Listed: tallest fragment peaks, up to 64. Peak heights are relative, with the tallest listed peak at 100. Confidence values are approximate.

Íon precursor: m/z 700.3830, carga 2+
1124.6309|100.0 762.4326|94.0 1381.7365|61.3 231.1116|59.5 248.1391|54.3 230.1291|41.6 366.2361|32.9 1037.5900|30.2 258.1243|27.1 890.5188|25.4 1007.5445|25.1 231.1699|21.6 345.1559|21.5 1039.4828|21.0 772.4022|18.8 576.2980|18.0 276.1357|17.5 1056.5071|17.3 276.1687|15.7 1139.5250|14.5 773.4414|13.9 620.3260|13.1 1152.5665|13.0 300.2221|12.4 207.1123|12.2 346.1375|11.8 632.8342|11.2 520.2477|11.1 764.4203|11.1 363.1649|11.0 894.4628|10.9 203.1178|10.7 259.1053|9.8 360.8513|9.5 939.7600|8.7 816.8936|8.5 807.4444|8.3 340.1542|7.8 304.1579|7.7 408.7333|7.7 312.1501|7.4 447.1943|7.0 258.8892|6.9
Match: QFSFKPLADLLV + a sodium ion in place of a proton (+21.982 Da) (site open)
Confidence: probable
Protein: NAD(P)H-quinone oxidoreductase subunit N (ndhN, B1XK97)
Fragment assignments: [(231.1699, "y2"), (248.1391, "a2"), (258.1243, "b2-H2O"), (259.1053, "b2-NH3"), (276.1357, "b2"), (276.1687, "internal-FK"), (345.1559, "b3-H2O"), (346.1375, "b3-NH3"), (363.1649, "b3"), (520.2477, "b9-NH3++"), (576.2980, "b10-H2O++"), (620.3260, "b5-H2O"), (632.8342, "b11-H2O++"), (762.4326, "y7"), (890.5188, "y8"), (1037.5900, "y9"), (1039.4828, "b9-NH3"), (1056.5071, "b9"), (1124.6309, "y10"), (1152.5665, "b10-NH3")]

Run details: Species in the dataset: Synechococcus sp. and Picosynechococcus sp. PCC 7002. Conditions of this sample: strain: PCC 7002; material: cells; medium: A+ medium, 37 °C, continuous light; treatment: biotin-phenol 2.5 mM 30 min then H2O2 10 mM 1 min (APEX2 labelling); extract: streptavidin enrichment of biotinylated proteins, on-bead trypsin digest. The enzyme used for digestion was trypsin. MS instrument: Q Exactive HF-X. These are deconvoluted peaks, so an ion of higher charge, the precursor included, can appear at its 1+ m/z.